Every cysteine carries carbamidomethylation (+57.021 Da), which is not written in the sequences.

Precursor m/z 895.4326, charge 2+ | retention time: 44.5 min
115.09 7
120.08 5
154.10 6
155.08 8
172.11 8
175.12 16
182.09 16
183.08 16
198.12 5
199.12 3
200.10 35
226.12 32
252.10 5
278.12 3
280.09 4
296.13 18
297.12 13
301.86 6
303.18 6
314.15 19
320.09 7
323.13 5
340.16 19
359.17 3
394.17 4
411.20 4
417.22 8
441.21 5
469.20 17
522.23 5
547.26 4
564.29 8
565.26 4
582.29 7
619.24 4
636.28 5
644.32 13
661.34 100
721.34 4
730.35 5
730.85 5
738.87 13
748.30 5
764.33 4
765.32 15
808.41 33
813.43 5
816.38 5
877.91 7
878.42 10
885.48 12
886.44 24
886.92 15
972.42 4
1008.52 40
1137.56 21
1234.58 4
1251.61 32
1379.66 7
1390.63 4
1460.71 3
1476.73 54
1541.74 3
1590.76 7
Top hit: QANPQNELSFPFNQR
Certainty: near certain
Mods: none; Error: -2.1 ppm; Share of listed intensity explained: 81%; Backbone bonds with an ion: 12 of 14; Residues whose order the peaks leave open: Q1-A2, L8-S9
Assignments: y1 175.12; y2 303.18; y3 417.22; y4 564.29; y5 661.34; y6 808.41; y8 1008.52; y9 1137.56; y10 1251.61; y11 1379.66; y12 1476.73; y12²⁺ 738.87; y13 1590.76; b2 200.10; b3 314.15; b4 411.20; y4-NH3 547.26; y5-NH3 644.32; y10-NH3 1234.58; y12-NH3²⁺ 730.35; b2-H2O 182.09; b2-NH3 183.08; b3-H2O 296.13; b3-NH3 297.12; b4-NH3 394.17; b5-NH3 522.23; b6-NH3 636.28; b7-H2O 764.33; b7-NH3 765.32; a2 172.11; p-NH3²⁺ 886.92; PQ-CO internal 198.12; PQ internal 226.12; NPQ internal 340.16; PFN internal 359.17; PQNE internal 469.20; PQNEL internal 582.29; Imm-F 120.08; y12-NH3²⁺ iso1 730.85

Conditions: Protease for the digest: trypsin. How were the spectra acquired? On Q Exactive, using HCD.